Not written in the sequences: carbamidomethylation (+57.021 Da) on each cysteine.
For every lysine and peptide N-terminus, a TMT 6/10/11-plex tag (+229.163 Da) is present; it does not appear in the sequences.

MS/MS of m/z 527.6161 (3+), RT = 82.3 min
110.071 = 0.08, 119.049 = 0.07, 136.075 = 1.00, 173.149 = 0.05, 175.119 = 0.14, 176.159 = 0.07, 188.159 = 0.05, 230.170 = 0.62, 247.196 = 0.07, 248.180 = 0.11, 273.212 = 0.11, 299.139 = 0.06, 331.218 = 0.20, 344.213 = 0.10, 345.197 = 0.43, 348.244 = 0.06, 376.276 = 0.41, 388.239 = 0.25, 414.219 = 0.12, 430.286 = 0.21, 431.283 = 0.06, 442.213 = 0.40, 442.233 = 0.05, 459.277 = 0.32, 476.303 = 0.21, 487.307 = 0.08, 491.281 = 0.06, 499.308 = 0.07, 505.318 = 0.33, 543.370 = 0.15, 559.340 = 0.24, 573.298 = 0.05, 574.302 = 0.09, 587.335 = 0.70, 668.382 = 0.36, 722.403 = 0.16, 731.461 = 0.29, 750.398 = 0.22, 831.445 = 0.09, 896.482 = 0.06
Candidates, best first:
1. TQQYYYEK (near certain, 99%)
Modifications: only the fixed ones | Mass error: -1.5 ppm | Explained intensity: 59% | Cleavages seen: 7 of 7 | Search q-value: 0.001 | Observed mass: 1579.826 Da | Order not shown by the fragments: none
Explained peaks:
imm(Y) 136.075
b3 587.335
intact tag 230.170
y1 376.276
y3 668.382
y2 505.318
b2 459.277
a3 559.340
b4 750.398
b1 331.218
a4 722.403
y4 831.445
y2-H2O 487.307
a2 431.283

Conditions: This one is from Sus scrofa domesticus. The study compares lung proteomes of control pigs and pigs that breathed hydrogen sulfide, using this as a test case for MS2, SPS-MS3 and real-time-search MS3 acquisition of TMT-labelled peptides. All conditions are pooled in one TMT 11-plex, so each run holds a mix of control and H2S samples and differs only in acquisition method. The digesting enzyme was trypsin. The peptide ions were fragmented by HCD; the mass spectrometer was Orbitrap Fusion Lumos.